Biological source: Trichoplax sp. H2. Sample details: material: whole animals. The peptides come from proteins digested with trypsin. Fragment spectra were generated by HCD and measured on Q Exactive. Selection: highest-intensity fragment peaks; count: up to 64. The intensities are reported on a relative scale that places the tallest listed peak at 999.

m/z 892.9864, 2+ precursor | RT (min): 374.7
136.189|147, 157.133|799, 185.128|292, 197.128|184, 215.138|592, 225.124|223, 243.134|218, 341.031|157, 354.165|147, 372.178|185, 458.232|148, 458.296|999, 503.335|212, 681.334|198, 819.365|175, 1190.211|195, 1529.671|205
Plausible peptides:
1) EIELESQALSNLPTIK 60%
Measured neutral mass: 1783.958 Da
Peaks accounted for:
136.189|147 [?], 157.133|799 [int(AL-CO)], 185.128|292 [int(AL)], 197.128|184 [?], 215.138|592 [a2], 225.124|223 [b2-H2O], 243.134|218 [b2], 341.031|157 [?], 354.165|147 [b3-H2O], 372.178|185 [b3], 458.232|148 [?], 458.296|999 [y4], 503.335|212 [?], 681.334|198 [?], 819.365|175 [?], 1190.211|195 [?], 1529.671|205 [?]